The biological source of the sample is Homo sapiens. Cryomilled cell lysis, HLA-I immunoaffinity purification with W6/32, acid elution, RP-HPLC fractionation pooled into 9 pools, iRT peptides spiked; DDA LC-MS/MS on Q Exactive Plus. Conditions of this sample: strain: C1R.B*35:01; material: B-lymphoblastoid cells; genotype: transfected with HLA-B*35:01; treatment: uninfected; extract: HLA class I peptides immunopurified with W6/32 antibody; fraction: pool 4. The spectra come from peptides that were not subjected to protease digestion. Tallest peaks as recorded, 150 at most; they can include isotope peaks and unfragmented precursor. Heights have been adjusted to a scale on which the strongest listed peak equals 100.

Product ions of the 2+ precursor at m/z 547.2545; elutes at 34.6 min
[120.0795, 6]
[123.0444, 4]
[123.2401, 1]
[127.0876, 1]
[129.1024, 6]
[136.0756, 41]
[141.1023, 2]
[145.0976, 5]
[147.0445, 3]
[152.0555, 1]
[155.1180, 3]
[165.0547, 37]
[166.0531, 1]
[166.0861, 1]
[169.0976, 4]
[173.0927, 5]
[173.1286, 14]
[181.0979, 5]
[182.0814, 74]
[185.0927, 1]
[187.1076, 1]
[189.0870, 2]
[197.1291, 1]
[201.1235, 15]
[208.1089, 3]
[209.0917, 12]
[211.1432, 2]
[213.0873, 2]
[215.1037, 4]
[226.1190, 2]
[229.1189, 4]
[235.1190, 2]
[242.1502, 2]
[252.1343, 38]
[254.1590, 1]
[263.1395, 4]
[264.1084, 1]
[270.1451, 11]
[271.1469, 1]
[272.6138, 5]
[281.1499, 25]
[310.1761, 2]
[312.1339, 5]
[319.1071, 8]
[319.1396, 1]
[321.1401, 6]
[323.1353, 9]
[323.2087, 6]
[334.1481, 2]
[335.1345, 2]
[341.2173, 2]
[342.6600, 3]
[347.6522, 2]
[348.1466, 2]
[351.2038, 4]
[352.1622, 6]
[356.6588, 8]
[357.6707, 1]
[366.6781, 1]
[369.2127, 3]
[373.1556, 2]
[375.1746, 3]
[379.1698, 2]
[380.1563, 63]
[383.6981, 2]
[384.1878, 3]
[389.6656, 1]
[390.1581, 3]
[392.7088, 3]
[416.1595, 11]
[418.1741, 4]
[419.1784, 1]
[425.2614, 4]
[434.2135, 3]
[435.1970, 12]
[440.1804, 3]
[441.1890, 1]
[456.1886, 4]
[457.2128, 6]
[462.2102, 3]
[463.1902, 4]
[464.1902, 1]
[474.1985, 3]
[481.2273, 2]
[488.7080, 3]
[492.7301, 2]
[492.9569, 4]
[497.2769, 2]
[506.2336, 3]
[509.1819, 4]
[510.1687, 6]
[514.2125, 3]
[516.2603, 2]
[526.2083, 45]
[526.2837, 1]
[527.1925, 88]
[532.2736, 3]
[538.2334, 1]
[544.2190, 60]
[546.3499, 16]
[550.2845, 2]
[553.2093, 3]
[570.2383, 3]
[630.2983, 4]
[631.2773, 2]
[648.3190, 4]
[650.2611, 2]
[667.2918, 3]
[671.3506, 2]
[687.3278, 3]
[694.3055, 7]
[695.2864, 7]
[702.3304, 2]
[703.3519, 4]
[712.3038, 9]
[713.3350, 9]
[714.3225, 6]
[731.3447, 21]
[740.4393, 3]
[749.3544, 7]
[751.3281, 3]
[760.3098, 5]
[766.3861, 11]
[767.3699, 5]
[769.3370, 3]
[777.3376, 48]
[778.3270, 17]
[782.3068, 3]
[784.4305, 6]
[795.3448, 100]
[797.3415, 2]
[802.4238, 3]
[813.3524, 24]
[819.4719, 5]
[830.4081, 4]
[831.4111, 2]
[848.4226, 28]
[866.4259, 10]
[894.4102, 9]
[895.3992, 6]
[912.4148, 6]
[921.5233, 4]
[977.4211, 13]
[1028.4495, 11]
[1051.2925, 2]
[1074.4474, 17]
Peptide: QPNGM(+15.99)PATVY
Confidence: 90%
Also possible: none in contention
Modifications: oxidation on M5
Precursor error: +3.2 ppm
Matched intensity: 60%
Protein: Myelin-associated neurite-outgrowth inhibitor (FAM168B, A1KXE4)
Location: 123-132
Protein's organism: Homo sapiens
Neutral mass: 1092.494 Da
Order not fixed by the main ion series: Q1-P2, N3-M5, P6-A7
Peaks accounted for:
m/z 795.3448: b8-H2O
m/z 527.1925: b5-NH3
m/z 182.0814: y1
m/z 380.1563: b4-NH3
m/z 544.2190: b5
m/z 526.2083: b5-H2O
m/z 136.0756: imm Y
m/z 252.1343: int(PAT-H2O)
m/z 848.4226: b9-CH4SO
m/z 281.1499: y2
m/z 813.3524: b8
m/z 201.1235: int(TV)
m/z 173.1286: int(TV-CO)
m/z 209.0917: b2-NH3
m/z 416.1595: int(PNGM(+15.99))
m/z 270.1451: int(PAT)
m/z 712.3038: b7
m/z 894.4102: b9-H2O
m/z 323.1353: b3-NH3
m/z 319.1071: int(NGM(+15.99))
m/z 694.3055: b7-H2O
m/z 749.3544: b8-CH4SO
m/z 695.2864: b7-NH3
m/z 912.4148: b9
m/z 895.3992: b9-NH3
m/z 173.0927: int(AT)
m/z 145.0976: int(AT-CO)
m/z 263.1395: y2-H2O
m/z 169.0976: int(PA)
m/z 532.2736: y5-H2O
m/z 208.1089: b2-H2O
m/z 369.2127: int(PATV)
m/z 550.2845: y5
m/z 226.1190: b2
m/z 379.1698: b4-H2O
m/z 141.1023: int(PA-CO)
m/z 373.1556: int(GM(+15.99)PA)
m/z 271.1469: int(PAT) M+1